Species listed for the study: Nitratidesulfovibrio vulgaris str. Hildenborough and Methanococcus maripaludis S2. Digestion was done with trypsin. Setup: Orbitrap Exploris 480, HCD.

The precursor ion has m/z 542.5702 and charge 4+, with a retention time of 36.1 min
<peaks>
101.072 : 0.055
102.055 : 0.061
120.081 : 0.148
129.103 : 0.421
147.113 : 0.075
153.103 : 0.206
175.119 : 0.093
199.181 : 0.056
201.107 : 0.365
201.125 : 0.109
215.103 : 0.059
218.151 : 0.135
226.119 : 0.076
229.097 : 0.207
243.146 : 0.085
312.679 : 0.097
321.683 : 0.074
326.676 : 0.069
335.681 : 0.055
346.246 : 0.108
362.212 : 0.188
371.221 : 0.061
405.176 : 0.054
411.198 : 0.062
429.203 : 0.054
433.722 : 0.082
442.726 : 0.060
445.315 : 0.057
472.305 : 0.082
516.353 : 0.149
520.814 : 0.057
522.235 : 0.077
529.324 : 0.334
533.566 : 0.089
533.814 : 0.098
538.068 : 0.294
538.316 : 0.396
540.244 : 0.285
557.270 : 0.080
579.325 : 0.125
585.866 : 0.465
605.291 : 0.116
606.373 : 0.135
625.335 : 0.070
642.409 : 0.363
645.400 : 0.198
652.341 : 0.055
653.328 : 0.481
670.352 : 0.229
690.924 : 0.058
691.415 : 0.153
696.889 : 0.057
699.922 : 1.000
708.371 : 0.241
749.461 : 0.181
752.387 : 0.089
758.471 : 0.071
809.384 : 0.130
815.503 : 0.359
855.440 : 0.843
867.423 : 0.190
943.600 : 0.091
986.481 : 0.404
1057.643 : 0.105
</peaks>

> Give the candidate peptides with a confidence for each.
QGNKELVDLINKGIEAVKAK
Match probability: 99%
Close rivals: none found

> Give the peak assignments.
147.113	y1
218.151	y2
346.246	y3
445.315	y4
516.353	y5
645.400	y6
815.503	y8
943.600	y9
472.305	y9 2+
1057.643	y10
529.324	y10 2+
585.866	y11 2+
642.409	y12 2+
699.922	y13 2+
749.461	y14 2+
557.270	b5
670.352	b6
335.681	b6 2+
442.726	b8 2+
129.103	y1-H2O
201.125	y2-NH3
520.814	y10-NH3 2+
690.924	y13-H2O 2+
691.415	y13-NH3 2+
411.198	b4-NH3
540.244	b5-NH3
652.341	b6-H2O
653.328	b6-NH3
326.676	b6-H2O 2+
867.423	b8-NH3
433.722	b8-H2O 2+
101.072	a1
538.068	prec-H2O 4+
538.316	prec-NH3 4+
215.103	internal VD
243.146	internal NK
102.055	immonium E

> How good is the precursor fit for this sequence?
We calculate m/z 542.5666, so the error is +6.7 ppm.

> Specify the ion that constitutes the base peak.
The signal at m/z 699.922 corresponds to y13 2+, namely the last 13 residues (DLINKGIEAVKAK), charge 2+.